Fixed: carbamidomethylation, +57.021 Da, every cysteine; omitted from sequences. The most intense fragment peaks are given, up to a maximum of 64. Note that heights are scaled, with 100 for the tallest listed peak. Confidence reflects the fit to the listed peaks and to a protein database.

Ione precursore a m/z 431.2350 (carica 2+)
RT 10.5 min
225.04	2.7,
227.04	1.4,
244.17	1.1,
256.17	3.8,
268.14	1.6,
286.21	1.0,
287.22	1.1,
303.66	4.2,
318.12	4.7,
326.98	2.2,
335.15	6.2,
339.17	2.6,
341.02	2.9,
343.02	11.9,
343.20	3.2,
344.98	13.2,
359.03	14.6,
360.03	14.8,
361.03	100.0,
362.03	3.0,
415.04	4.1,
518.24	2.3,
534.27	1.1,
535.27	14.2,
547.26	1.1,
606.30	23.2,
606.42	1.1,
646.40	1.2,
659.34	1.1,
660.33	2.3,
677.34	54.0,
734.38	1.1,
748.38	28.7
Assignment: LAAAK[+72.0211]CR
Assignment confidence: likely
Lower-ranked matches: IAAAK[+72.0211]CR, long shot
Observed mass: 860.455 Da
Fragment matches for the first candidate:
677.34: y5
748.38: y6
606.30: y4
535.27: y3
335.15: y2
318.12: y2-NH3
303.66: y4^2
256.17: b3
343.20: internal AAK[+72.0211]
339.17: y5^2
518.24: y3-NH3

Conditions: The biological source of the sample is Homo sapiens. Recorded for this sample: strain: HepG2; material: cells; health: hepatoblastoma; genotype: SIRT1 knockout; extract: lysine lactylation peptide enrichment (pan anti-Kla). Digestion protease: trypsin. Setup: Q Exactive HF, HCD.